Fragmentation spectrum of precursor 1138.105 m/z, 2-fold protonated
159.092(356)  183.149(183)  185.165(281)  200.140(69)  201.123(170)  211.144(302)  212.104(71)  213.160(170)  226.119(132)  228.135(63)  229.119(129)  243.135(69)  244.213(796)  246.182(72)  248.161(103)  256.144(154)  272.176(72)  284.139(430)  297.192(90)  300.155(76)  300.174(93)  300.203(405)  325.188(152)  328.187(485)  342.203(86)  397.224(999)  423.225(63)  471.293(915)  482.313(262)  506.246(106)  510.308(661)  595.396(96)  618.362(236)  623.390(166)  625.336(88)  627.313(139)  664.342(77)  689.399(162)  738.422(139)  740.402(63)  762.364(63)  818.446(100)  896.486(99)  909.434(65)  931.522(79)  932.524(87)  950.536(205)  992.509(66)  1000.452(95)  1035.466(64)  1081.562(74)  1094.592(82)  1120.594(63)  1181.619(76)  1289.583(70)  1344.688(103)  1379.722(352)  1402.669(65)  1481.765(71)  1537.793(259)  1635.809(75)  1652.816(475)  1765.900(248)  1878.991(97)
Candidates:
1. IPWLIN[+0.9840]GTPTSYLEAFPGAVK, near certain
Bond coverage: 15 of 20
Protein match: Alanine--tRNA ligase (EHI_198790, C4LWS5)
Protein's organism: Entamoeba histolytica
Neutral mass: 2274.195 Da
Fragment annotation: 246.182 y2, 471.293 y5, 618.362 y6, 689.399 y7, 818.446 y8, 931.522 y9, 1379.722 y13, 1537.793 y15, 1652.816 y16, 1765.900 y17, 1878.991 y18, 1081.562 y20++, 211.144 b2, 397.224 b3, 510.308 b4, 623.390 b5, 738.422 b6, 896.486 b8, 1094.592 b10, 1181.619 b11, 1344.688 b12, 183.149 a2, 482.313 a4, 595.396 a5, 201.123 internal IN[+0.9840]-CO, 226.119 internal PGA, 228.135 internal GAV, 229.119 internal IN[+0.9840], 243.135 internal LE, 256.144 internal PW-CO, 284.139 internal PW, 300.155 internal TPT, 325.188 internal PGAV, 342.203 internal LIN[+0.9840], 625.336 internal PWLIN[+0.9840], 159.092 immonium W, 932.524 y9 isotope

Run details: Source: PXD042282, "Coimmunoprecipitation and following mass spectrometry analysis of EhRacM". The sample was obtained from Entamoeba histolytica HM-1:IMSS. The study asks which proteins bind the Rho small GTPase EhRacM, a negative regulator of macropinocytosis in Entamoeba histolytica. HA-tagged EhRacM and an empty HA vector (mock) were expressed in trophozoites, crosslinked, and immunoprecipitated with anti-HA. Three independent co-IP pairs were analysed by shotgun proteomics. Sample conditions: strain: HM-1:IMSS; material: trophozoites; genotype: empty vector (pEhEx-HA mock); treatment: DSP crosslinking; medium: BIS medium; extract: anti-HA co-immunoprecipitation eluate. Digestion enzyme: trypsin. Acquisition was done on Orbitrap Fusion Lumos.